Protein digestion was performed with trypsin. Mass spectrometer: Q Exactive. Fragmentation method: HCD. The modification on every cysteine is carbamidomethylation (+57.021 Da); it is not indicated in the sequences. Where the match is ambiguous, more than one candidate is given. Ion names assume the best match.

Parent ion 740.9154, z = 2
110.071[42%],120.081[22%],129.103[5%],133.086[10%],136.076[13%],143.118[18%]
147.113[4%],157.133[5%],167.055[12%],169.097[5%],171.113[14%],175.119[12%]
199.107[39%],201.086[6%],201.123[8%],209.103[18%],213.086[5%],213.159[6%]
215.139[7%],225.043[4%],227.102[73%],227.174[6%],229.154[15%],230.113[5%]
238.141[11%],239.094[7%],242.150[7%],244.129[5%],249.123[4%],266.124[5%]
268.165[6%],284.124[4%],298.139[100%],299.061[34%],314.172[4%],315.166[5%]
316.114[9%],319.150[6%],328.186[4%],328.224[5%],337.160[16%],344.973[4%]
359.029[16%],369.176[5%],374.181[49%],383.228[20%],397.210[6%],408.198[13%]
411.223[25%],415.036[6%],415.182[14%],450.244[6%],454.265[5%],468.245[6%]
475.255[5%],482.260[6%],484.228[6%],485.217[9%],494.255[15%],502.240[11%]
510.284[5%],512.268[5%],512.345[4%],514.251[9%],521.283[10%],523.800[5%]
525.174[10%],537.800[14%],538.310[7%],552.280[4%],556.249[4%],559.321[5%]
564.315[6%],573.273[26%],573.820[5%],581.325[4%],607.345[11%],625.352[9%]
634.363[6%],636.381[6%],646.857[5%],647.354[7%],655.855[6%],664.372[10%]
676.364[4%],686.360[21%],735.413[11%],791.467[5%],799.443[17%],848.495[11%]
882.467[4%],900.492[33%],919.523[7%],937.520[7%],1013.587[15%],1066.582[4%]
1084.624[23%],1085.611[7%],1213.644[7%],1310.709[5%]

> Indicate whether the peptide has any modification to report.
No, none.

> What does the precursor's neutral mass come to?
Result 1479.816 Da; calc: (m/z − 1.00728) × 2.

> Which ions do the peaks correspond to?
| m/z | ion |
|---|---|
| 374.181 | y_3 +HAF |
| 502.240 | y_4 +Q |
| 573.273 | y_5 +A |
| 686.360 | y_6 +L |
| 799.443 | y_7 +L |
| 900.492 | y_8 +T |
| 1013.587 | y_9 +L |
| 1084.624 | y_10 +A |
| 1213.644 | y_11 +E |
| 1310.709 | y_12 +P |
| 655.855 | y_12^2 |
| 171.113 | b_2 +VA |
| 268.165 | b_3 +P |
| 397.210 | b_4 +E |
| 468.245 | b_5 +A |
| 581.325 | b_6 +L |
| 484.228 | y_4-18 |
| 485.217 | y_4-17 |
| 556.249 | y_5-17 |
| 646.857 | y_12-18^2 |
| 664.372 | b_7-18 |
| 143.118 | a_2 |
| 298.139 | APE internal |
| 314.172 | EAL internal |
| 328.224 | LTL internal |
| 337.160 | AQH internal |
| 369.176 | APEA internal |
| 408.198 | AQHA internal |
| 411.223 | PEAL internal |
| 450.244 | LAQH internal |
| 512.268 | PEALT internal |
| 625.352 | PEALTL internal |
| 110.071 | immonium H |
| 120.081 | immonium F |
| 647.354 | y_12-18^2 M+1 |

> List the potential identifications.
1) VAPEALTLLAQHAF, 99%

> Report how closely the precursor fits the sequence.
The computed m/z is 740.9116; the error is therefore +5.2 ppm.

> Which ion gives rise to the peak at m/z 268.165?
Ion b_3 is the peak at m/z 268.165: the first 3 residues (VAP), charge 1+.